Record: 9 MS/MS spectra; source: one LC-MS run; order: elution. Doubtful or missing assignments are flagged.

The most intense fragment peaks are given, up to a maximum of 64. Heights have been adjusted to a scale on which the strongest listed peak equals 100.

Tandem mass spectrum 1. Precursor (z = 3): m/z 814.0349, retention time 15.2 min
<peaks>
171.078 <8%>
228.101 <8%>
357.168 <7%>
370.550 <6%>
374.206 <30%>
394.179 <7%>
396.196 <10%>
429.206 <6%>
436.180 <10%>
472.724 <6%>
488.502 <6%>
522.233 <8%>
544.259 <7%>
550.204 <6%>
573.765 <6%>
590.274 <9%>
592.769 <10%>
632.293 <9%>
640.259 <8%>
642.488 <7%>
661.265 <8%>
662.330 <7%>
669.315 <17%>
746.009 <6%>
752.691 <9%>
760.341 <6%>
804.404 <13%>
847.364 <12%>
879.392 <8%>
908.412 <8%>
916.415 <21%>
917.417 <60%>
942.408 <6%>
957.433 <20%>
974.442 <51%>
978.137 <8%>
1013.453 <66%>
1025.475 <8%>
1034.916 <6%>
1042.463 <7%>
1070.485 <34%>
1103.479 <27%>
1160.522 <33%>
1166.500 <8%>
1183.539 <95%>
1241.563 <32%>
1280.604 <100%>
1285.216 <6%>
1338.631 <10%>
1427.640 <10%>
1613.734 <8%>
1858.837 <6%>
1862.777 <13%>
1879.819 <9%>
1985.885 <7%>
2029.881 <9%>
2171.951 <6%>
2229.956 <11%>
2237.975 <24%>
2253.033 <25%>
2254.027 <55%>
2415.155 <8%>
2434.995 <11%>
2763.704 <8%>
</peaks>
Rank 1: GEP(+15.99)GPQGHAGAQGPP(+15.99)GPP(+15.99)GNNGSP(+15.99)GGK (prob. 30%)
Precursor neutral mass: 2439.083 Da
Ions assigned: {"1280.604": "y14", "1183.539": "y13", "1013.453": "y11", "2254.027": "y25", "1070.485": "y12", "1160.522": "b13", "374.206": "y4", "1103.479": "b12", "916.415": "y10", "957.433": "b11-H2O", "669.315": "y15++", "847.364": "b9", "436.180": "b5-H2O", "1427.640": "b16", "632.293": "y7", "171.078": "int(P(+15.99)G)", "1166.500": "y13-NH3", "1042.463": "y23++", "1858.837": "y21", "760.341": "y17-NH3++"}

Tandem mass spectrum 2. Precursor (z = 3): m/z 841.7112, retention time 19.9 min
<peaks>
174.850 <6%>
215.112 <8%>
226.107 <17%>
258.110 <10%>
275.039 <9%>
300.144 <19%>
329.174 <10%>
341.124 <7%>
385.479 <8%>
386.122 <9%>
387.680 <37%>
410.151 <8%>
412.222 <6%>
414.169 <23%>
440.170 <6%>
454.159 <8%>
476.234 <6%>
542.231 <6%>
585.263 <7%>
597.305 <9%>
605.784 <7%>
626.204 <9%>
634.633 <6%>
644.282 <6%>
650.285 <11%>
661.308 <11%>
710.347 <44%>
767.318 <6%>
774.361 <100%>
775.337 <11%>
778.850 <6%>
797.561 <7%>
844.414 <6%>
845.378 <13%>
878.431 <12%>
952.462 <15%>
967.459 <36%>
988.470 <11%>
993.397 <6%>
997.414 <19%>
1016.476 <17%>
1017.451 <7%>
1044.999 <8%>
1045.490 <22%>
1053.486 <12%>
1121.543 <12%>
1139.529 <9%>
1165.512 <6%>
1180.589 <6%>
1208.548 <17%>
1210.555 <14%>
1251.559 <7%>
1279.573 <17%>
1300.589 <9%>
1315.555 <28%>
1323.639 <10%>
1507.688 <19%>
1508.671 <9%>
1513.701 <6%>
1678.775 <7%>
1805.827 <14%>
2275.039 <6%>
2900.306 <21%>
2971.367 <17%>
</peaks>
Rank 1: GDTGPAGPKGEPGSP(+15.99)GENGAP(+15.99)GQM(+15.99)GPR (prob. 20%) or GDTGPAGPKGEPGSP(+15.99)GENGAP(+15.99)GQMGP(+15.99)R (prob. 15%)
Precursor neutral mass: 2522.112 Da
Ions assigned (best match): {"774.361": "y7", "387.680": "y7++", "967.459": "b11", "1315.555": "y13", "1507.688": "b17", "1016.476": "y10", "1208.548": "b14", "952.462": "y10-CH4SO", "845.378": "y8", "1121.543": "b13", "661.308": "y6", "258.110": "int(GSP(+15.99))", "1678.775": "b19", "476.234": "y4", "412.222": "int(PKGE)", "778.850": "y16++", "644.282": "y6-NH3"}

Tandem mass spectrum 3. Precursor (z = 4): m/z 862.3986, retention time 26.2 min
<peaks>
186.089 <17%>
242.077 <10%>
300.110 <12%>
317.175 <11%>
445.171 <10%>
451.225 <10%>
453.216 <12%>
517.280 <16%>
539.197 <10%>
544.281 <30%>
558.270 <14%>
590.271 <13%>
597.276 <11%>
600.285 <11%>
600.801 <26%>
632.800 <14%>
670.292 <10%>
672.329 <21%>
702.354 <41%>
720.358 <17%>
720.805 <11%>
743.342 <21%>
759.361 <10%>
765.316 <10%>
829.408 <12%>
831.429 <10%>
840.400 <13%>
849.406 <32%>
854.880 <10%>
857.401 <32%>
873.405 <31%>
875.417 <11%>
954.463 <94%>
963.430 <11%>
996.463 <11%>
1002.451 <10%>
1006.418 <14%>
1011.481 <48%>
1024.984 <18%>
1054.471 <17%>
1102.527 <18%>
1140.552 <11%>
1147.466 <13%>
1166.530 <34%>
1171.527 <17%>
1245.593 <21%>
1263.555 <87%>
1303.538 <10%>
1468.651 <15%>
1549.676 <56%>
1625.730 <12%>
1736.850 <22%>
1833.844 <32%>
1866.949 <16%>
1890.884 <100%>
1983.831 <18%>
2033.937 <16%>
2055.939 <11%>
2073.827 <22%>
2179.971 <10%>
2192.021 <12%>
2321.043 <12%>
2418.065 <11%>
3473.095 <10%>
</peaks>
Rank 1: GNSGEPGAP(+15.99)GNKGDTGAKGEP(+15.99)GP(+15.99)AGVQGPP(+15.99)GPAGEEGK (prob. 15%) or GNSGEP(+15.99)GAP(+15.99)GNKGDTGAKGEP(+15.99)GPAGVQGPP(+15.99)GPAGEEGK (prob. 15%)
Precursor neutral mass: 3445.565 Da
Ions assigned (best match): {"954.463": "y10", "1011.481": "y11", "857.401": "y9", "590.271": "y6", "2418.065": "b27-H2O", "445.171": "b5", "670.292": "b8", "765.316": "b9-H2O", "242.077": "b3-NH3"}

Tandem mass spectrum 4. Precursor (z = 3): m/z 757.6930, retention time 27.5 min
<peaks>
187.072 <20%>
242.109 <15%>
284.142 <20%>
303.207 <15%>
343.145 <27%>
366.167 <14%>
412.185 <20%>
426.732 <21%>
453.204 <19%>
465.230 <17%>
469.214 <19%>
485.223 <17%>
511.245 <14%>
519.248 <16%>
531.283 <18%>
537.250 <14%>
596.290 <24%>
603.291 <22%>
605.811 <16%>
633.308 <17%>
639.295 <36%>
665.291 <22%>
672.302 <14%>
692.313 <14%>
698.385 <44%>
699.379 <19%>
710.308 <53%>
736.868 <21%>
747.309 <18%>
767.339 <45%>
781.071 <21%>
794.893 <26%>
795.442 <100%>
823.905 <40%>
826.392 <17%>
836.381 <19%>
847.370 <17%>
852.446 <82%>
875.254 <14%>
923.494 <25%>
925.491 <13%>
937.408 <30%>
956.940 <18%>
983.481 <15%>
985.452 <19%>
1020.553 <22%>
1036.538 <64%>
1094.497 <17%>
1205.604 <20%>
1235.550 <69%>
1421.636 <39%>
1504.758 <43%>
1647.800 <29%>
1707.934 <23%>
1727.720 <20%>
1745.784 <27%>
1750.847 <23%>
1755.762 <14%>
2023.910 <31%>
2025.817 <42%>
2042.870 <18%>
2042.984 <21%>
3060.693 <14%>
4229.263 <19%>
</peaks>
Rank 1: GEGGPP(+15.99)GAAGPP(+15.99)GGSGP(+15.99)AGPP(+15.99)GPQGVK (prob. 25%) or GEGGPP(+15.99)GAAGP(+15.99)P(+15.99)GGSGPAGPP(+15.99)GPQGVK (prob. 10%)
Precursor neutral mass: 2270.057 Da
Ions assigned (best match): {"795.442": "y8", "852.446": "y9", "1235.550": "b16", "1036.538": "y11", "710.308": "b9", "767.339": "b10", "698.385": "y7", "1504.758": "y17", "923.494": "y10", "426.732": "y9++", "412.185": "int(PP(+15.99)GGS)", "187.072": "b2", "303.207": "y3", "692.313": "b9-H2O"}

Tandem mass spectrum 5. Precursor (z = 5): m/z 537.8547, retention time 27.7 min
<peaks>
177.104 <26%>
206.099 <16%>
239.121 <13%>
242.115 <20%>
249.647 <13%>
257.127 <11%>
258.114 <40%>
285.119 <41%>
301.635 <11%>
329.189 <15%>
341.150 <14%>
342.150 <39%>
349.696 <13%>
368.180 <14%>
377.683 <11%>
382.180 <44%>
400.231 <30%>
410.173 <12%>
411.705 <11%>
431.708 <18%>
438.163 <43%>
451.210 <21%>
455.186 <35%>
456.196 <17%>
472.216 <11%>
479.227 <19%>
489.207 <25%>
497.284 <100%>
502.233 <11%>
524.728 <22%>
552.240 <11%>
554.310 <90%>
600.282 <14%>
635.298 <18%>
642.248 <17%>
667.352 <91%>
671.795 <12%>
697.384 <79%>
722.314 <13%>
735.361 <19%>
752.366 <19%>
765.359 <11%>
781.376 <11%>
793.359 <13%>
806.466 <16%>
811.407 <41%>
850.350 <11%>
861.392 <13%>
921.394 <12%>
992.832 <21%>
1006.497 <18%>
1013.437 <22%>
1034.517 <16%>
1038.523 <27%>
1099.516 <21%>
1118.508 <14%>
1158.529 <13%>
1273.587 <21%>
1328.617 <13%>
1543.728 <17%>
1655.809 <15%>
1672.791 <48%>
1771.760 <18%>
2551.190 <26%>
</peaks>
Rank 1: GFP(+15.99)GNP(+15.99)GPP(+15.99)GSP(+15.99)GAAGHQGAVGSP(+15.99)GPAGPR (prob. 35%)
Precursor neutral mass: 2684.237 Da
Ions assigned: {"497.284": "y5", "667.352": "y7", "554.310": "y6", "1672.791": "y19", "285.119": "int(P(+15.99)GN)", "811.407": "y9", "455.186": "int(P(+15.99)GNP(+15.99)G)", "400.231": "y4", "1038.523": "y12", "177.104": "a2", "489.207": "b5", "1013.437": "b11", "242.115": "int(P(+15.99)GA)", "642.248": "b7-NH3", "329.189": "y3", "1655.809": "y19-NH3", "552.240": "int(P(+15.99)GNP(+15.99)GP)", "257.127": "int(QGA)"}

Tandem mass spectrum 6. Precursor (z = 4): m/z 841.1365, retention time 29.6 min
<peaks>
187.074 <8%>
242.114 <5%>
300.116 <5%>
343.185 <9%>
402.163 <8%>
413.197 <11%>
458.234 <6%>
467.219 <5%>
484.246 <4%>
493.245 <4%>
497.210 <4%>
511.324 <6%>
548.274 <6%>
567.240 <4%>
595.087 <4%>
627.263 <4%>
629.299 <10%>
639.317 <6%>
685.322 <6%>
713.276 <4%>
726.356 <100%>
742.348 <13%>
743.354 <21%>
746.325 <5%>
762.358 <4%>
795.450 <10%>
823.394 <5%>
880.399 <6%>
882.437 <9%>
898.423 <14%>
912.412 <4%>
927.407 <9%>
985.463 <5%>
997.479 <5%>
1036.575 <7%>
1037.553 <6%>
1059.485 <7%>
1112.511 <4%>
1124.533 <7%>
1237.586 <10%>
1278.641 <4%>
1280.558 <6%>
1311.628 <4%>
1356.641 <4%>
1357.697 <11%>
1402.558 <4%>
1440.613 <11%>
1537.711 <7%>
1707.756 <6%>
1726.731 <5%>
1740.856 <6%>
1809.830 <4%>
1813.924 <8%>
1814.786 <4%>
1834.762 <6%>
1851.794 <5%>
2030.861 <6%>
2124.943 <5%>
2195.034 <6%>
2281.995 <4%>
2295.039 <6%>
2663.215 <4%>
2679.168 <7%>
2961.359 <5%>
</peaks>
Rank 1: GEAGSP(+15.99)GIP(+15.99)GPKGEDGKDGSP(+15.99)GEP(+15.99)GANGVPGNPGER (prob. 30%)
Precursor neutral mass: 3360.517 Da
Ions assigned: {"726.356": "y7", "629.299": "y6", "1237.586": "y13", "882.437": "y9", "187.074": "b2", "402.163": "b5", "1124.533": "y12", "685.322": "b8", "2295.039": "b25", "458.234": "y4", "242.114": "int(P(+15.99)GA)", "2124.943": "b23", "2281.995": "y24"}

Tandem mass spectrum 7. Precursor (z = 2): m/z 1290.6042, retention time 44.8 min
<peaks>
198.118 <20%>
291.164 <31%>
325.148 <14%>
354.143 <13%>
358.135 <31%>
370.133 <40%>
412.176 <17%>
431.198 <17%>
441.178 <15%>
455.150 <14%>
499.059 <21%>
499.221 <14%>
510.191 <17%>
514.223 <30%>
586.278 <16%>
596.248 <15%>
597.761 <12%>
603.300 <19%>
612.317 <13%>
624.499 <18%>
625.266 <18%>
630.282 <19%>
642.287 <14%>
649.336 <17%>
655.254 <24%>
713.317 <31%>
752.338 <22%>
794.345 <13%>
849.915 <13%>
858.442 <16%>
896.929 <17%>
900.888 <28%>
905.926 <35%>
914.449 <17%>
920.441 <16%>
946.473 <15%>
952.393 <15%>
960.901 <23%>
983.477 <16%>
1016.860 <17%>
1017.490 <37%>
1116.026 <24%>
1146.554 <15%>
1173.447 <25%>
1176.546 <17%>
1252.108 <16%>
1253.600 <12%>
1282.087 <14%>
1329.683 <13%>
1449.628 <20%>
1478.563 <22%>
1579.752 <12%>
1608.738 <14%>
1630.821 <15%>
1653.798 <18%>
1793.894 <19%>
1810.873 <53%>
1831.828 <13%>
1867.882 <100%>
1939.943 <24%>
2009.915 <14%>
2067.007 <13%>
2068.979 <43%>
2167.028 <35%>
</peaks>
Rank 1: unidentified
Precursor neutral mass: 2579.194 Da

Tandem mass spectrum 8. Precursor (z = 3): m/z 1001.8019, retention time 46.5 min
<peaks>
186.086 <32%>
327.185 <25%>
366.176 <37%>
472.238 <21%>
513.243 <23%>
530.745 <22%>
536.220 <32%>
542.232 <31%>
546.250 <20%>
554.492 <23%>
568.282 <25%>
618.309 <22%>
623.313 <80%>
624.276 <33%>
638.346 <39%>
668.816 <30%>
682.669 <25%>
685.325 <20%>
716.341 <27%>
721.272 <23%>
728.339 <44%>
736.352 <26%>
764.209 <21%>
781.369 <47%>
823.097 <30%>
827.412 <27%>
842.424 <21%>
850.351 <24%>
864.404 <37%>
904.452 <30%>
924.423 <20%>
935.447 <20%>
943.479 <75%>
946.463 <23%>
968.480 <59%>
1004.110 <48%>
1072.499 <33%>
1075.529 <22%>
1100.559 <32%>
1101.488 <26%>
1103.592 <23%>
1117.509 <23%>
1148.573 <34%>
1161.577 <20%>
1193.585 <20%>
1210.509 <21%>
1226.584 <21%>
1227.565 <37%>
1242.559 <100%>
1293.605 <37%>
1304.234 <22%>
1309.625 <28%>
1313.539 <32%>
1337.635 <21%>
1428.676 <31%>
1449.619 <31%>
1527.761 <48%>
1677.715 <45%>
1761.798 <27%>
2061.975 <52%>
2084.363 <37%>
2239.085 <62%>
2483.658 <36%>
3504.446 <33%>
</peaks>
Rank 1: GPP(+15.99)GAVGAP(+15.99)GPQGFQGPAGEP(+15.99)GEP(+15.99)GQTGPAGSR (prob. 30%)
Precursor neutral mass: 3002.384 Da
Ions assigned: {"1242.559": "y13", "623.313": "b8", "1072.499": "y11", "1761.798": "b20", "736.352": "b9", "1075.529": "b13", "472.238": "y10++", "1226.584": "y26++"}

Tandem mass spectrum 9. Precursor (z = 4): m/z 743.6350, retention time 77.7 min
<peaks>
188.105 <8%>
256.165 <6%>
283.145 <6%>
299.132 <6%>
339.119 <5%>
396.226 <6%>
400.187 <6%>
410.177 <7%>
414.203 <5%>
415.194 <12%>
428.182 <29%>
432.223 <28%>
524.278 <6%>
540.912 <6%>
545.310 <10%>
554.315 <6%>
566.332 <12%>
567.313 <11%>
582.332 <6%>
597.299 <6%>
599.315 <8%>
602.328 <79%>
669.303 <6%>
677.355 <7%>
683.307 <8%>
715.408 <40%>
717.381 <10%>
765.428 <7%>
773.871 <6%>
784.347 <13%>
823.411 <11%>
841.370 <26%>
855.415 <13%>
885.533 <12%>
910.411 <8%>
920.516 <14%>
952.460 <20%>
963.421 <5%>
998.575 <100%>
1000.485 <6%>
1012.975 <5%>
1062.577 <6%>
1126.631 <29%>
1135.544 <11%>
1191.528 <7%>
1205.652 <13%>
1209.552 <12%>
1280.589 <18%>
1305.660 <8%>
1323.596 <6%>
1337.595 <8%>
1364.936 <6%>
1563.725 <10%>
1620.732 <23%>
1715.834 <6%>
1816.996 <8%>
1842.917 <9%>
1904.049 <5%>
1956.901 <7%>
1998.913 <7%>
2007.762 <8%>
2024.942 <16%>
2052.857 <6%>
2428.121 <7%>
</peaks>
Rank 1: GPSGEPGTTGPP(+15.99)GTAGPQGLLGAP(+15.99)GILGLP(+15.99)GSR (prob. 35%)
Precursor neutral mass: 2970.511 Da
Ions assigned: {"998.575": "y10", "602.328": "y6", "715.408": "y7", "1126.631": "y12", "428.182": "b5", "432.223": "y4", "841.370": "b10", "1280.589": "b15", "784.347": "b9", "1209.552": "b14", "566.332": "int(PQGLLG)", "885.533": "y9", "415.194": "y4-NH3", "545.310": "y5", "1337.595": "b16", "683.307": "b8", "1191.528": "b14-H2O", "1956.901": "b23-NH3", "410.177": "b5-H2O", "299.132": "b4", "396.226": "int(PQGL)", "1715.834": "b20-NH3", "400.187": "a5", "1904.049": "y21-NH3", "414.203": "y4-H2O"}

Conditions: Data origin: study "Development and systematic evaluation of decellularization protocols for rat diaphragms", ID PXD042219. Sample source (organism): Rattus norvegicus. Proteolysis was carried out with trypsin. Run on impact II.